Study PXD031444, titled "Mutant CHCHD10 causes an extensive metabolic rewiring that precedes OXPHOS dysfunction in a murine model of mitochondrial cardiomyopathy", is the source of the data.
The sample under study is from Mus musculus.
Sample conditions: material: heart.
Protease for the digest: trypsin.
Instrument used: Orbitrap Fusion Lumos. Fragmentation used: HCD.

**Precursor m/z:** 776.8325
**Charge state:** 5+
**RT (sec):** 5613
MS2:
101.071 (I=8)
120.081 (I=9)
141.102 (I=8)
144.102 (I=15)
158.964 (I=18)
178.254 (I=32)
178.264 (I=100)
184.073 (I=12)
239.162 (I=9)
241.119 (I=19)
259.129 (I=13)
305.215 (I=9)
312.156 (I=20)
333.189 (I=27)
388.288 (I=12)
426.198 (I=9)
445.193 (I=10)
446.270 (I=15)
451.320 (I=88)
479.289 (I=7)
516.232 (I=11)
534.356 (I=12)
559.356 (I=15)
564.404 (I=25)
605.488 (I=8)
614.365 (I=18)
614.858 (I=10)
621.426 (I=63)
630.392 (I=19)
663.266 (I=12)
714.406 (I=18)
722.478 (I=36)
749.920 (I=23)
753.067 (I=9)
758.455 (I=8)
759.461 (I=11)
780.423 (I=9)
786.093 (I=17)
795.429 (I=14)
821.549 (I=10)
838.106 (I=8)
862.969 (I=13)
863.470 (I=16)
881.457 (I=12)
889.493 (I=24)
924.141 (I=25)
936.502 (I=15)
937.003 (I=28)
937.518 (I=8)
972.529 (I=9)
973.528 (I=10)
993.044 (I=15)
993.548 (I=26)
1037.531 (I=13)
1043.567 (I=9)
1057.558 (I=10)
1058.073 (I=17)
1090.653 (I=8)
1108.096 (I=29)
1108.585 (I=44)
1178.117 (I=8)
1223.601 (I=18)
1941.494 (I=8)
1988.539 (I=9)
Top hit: TK(+304.21)QFAPIHAEAPEFIEM(+15.99)SVEQEILVTGIK(+304.21), probability 0.90
Modified residues: a TMTpro tag on K2, oxidation on M17 and a TMTpro tag on K29
Formula: C164[13C]14H285N37[15N]4O52S
Calculated mass: 3879.0989 Da
Precursor error: +7.0 ppm
Share of listed intensity explained: 39%
Cleavages seen: 14 of 28
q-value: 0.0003
Protein match: ATP synthase F(1) complex catalytic subunit beta, mitochondrial (Atp5f1b, P56480)
Taxon: Mus musculus
Identified fragments: 451.32: y1 +K(+304.21), 564.40: y2 +I, 621.43: y3 +G, 722.48: y4 +T, 821.55: y5 +V, 534.36: b2 +TK(+304.21), 1090.65: b7, 614.37: b8++ +H, 714.41: b10++ +AE, 749.92: b11++ +A, 862.97: b13++ +PE, 936.50: b14++ +F, 993.04: b15++ +I, 1057.56: b16++ +E, 758.46: y11-NH3++, 101.07: imm(Q), 120.08: imm(F), 305.22: cleaved tag, 863.47: b13++ 13C, 937.00: b14++ 13C, 993.55: b15++ 13C